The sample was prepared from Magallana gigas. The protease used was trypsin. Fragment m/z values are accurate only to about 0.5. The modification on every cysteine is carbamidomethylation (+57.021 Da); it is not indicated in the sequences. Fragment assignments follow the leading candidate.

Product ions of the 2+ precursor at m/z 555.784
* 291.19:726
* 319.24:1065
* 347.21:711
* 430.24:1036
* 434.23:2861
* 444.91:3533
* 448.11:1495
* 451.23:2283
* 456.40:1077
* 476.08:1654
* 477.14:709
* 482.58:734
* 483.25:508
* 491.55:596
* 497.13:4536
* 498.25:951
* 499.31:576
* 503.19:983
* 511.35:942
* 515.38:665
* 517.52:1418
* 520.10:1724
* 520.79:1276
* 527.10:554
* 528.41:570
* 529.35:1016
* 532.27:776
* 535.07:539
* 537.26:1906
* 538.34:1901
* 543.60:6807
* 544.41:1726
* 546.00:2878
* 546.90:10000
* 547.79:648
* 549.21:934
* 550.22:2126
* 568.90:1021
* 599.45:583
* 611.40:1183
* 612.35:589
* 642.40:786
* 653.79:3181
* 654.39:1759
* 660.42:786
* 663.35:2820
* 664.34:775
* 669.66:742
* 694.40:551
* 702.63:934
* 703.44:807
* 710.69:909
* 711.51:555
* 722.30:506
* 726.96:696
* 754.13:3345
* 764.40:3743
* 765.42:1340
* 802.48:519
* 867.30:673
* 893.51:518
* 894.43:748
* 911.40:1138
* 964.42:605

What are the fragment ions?
291.19 y(3) +GSK; 451.23 y(4) +C; 550.22 y(5) +V; 663.35 y(6) +I; 764.40 y(7) +T; 911.40 y(8) +F; 456.40 y(8)(2+); 347.21 b(4); 448.11 b(5) +T; 660.42 b(7) +IV; 964.42 b(10) +CGS; 434.23 y(4)-NH3; 532.27 y(5)-H2O; 893.51 y(8)-H2O; 894.43 y(8)-NH3; 430.24 b(5)-H2O; 642.40 b(7)-H2O; 802.48 b(8)-H2O; 319.24 a(4); 546.90 parent-H2O(2+); 664.34 y(6)+i; 765.42 y(7)+i

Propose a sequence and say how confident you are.
AGAFTIVCGSK
Confidence: very strong

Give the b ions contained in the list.
b4, b5, b7 and b10.

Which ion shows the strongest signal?
m/z 546.90 corresponds to parent-H2O(2+), i.e. the whole peptide after loss of water.

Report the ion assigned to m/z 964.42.
Peak at m/z 964.42, assigned b(10): the first 10 residues (AGAFTIVCGS), charge 1+.

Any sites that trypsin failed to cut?
No site was missed.